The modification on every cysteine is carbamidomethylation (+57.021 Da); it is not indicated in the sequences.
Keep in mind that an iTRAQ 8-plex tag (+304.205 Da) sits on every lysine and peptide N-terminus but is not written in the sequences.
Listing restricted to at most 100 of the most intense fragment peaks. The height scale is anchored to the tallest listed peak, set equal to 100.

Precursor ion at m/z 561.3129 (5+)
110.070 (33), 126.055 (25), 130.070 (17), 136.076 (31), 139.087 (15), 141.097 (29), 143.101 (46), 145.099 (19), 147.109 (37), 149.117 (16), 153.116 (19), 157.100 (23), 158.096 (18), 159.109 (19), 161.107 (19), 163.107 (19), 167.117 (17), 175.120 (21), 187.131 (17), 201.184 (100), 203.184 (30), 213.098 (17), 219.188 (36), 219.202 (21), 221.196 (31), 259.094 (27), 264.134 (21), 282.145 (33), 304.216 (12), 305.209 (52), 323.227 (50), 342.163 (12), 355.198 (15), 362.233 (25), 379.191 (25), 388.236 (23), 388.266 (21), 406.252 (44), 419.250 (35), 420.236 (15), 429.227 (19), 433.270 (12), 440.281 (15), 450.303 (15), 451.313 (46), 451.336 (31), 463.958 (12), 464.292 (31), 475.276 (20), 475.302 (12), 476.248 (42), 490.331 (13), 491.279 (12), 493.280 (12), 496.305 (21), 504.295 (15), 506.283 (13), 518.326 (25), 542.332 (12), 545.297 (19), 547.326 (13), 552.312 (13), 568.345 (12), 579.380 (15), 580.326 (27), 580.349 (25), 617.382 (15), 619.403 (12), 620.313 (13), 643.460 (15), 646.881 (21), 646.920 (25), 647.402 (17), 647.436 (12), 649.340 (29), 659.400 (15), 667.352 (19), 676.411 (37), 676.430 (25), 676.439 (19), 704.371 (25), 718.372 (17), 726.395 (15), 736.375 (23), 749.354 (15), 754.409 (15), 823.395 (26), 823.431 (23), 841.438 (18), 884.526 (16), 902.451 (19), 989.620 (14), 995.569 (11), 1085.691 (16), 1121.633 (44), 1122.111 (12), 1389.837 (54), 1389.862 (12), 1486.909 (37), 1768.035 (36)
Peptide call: TSSSSSPPPPSPPPSKPQK
Conf.: 0.99
Elemental formula: C103[13C]21H204N31[15N]3O38; Calculated mass: 2801.5691 Da; Intensity explained: 31%; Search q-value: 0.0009; Taxon: Arachis hypogaea; Residues the ladder does not order: P9-S11, P14-K16
Fragment assignments: 264.134: int. SPP-18 | 282.145: int. SPP | 305.209: tag ion | 379.191: int. SPPP | 406.252: b1 | 451.313: y1 | 463.958: y7^3+ | 475.276: b2-18 | 476.248: int. PPPPS | 493.280: b2 | 496.305: y8^3+ | 552.312: a3 | 579.380: y2 | 580.326: b3 | 617.382: int. PSK | 646.920: y6^2+ | 649.340: b4-18 | 659.400: y3-17 | 667.352: b4 | 676.430: y3 | 726.395: a5 | 736.375: b5-18 | 754.409: b5 | 823.395: b6-18 | 841.438: b6 | 884.526: y11^2+ | 1389.862: y7 | 1486.909: y8 | 1768.035: y11

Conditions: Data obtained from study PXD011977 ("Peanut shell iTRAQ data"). The sample analysed here came from Arachis hypogaea. Conditions of this sample: run type: fraction series; material: shell; extract: high-pH reversed-phase peptide fraction; itraq channels: mixed treatment conditions. The protease used was trypsin. Spectra were acquired on TripleTOF 5600.